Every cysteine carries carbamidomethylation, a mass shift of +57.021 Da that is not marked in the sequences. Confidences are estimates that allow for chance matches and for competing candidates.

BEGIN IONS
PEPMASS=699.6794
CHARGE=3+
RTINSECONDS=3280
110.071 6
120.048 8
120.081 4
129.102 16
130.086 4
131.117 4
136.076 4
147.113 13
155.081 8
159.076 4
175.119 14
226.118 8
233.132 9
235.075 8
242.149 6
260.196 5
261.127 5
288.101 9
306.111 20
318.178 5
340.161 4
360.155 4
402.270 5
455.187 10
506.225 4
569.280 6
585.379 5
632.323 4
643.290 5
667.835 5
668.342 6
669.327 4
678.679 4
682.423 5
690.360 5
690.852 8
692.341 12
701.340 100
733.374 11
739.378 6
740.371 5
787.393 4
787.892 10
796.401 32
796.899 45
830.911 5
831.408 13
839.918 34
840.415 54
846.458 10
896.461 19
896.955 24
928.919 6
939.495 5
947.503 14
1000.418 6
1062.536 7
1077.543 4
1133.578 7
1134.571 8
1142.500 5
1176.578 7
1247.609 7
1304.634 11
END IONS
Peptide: ASM[Oxidation]ISPDFVGHTVAVHNGNK, 99%
Calculated monoisotopic mass: 2096.0109 Da
Mass error: +2.6 ppm
Share of listed intensity explained: 52%
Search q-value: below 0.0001
Stretches of unproven order: A1-S2, P6-D7, F8-V9, G10-H11, T12-V13, H16-N17, G18-N19
Assignments: {"840.42": "y(16)^2+ isotope", "796.90": "y(15)^2+ isotope", "839.92": "y(16)^2+", "796.40": "y(15)^2+", "896.96": "y(17)^2+ isotope", "306.11": "b(3)", "896.46": "y(17)^2+", "129.10": "y(1)-18", "831.41": "y(16)-17^2+", "147.11": "y(1)", "787.89": "y(15)-17^2+", "288.10": "b(3)-18", "1134.57": "y(11) isotope", "1133.58": "y(11)", "739.38": "y(7)", "569.28": "y(5)", "110.07": "imm. H", "668.34": "y(6)", "939.50": "y(9)", "830.91": "y(16)-18^2+", "690.36": "y(13)^2+", "318.18": "y(3)", "130.09": "y(1)-17", "159.08": "b(2)", "787.39": "y(15)-18^2+", "360.16": "int(PDF)", "506.23": "b(5)", "120.08": "imm. F"}

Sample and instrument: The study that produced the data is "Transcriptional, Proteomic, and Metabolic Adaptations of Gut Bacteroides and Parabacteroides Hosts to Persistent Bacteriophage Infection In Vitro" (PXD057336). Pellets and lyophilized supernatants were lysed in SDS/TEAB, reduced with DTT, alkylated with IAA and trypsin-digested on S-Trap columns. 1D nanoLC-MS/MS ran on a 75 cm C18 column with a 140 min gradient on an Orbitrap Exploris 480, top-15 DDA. The digesting enzyme was trypsin. MS/MS on Orbitrap Exploris 480, fragmentation by HCD.